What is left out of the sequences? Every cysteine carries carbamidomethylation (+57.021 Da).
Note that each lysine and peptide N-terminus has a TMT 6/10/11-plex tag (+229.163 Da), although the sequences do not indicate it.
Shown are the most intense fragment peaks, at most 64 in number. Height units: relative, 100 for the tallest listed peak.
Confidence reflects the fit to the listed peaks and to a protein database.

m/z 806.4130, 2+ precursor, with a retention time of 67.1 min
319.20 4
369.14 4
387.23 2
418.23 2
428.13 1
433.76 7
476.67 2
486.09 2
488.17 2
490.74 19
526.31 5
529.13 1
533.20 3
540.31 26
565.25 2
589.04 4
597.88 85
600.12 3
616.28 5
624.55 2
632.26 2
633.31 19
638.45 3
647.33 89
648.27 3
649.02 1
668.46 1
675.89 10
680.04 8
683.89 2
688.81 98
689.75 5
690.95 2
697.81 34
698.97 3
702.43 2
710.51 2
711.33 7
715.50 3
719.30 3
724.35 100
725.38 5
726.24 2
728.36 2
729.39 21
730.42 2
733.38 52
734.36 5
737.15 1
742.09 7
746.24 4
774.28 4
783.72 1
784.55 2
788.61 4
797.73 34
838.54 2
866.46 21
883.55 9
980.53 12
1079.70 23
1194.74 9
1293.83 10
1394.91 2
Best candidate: EEQIHNVDVTAQ
ID confidence: confident
Modified residues: only the fixed ones
Elemental formula: C65[13C]4H111N18[15N]O25
Matched intensity: 59%
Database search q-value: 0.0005
Measured neutral mass: 1610.811 Da
Termini: one end was not made by the enzyme
Residues whose order the peaks leave open: E1-E2
Annotated peaks:
319.20 4 y3
369.14 4 n/a
387.23 2 n/a
418.23 2 y4
428.13 1 n/a
433.76 7 n/a
476.67 2 n/a
486.09 2 n/a
488.17 2 b2
490.74 19 b6 2+
526.31 5 n/a
529.13 1 n/a
533.20 3 y5
540.31 26 b7 2+
565.25 2 n/a
589.04 4 n/a
597.88 85 b8 2+
600.12 3 n/a
616.28 5 b3
624.55 2 n/a
632.26 2 n/a
633.31 19 n/a
638.45 3 n/a
647.33 89 b9 2+
648.27 3 n/a
649.02 1 n/a
668.46 1 n/a
675.89 10 n/a
680.04 8 n/a
683.89 2 n/a
688.81 98 n/a
689.75 5 n/a
690.95 2 n/a
697.81 34 b10 2+
698.97 3 n/a
702.43 2 n/a
710.51 2 n/a
711.33 7 b4-H2O
715.50 3 n/a
719.30 3 n/a
724.35 100 n/a
725.38 5 n/a
726.24 2 n/a
728.36 2 n/a
729.39 21 b4
730.42 2 b4 M+1
733.38 52 b11 2+
734.36 5 n/a
737.15 1 n/a
742.09 7 n/a
746.24 4 y7
774.28 4 n/a
783.72 1 n/a
784.55 2 n/a
788.61 4 n/a
797.73 34 precursor-H2O 2+
838.54 2 n/a
866.46 21 b5
883.55 9 y8
980.53 12 b6
1079.70 23 b7
1194.74 9 b8
1293.83 10 b9
1394.91 2 n/a

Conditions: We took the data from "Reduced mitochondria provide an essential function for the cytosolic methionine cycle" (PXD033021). The sample was sourced from Paratrimastix pyriformis. Sample details: material: cells; tmt channels: differential centrifugation subcellular fractions (LOPIT). The digest was prepared with trypsin. Instrument and fragmentation method: Orbitrap Fusion, CID. MS2 resolution: low (0.5 m/z tolerance).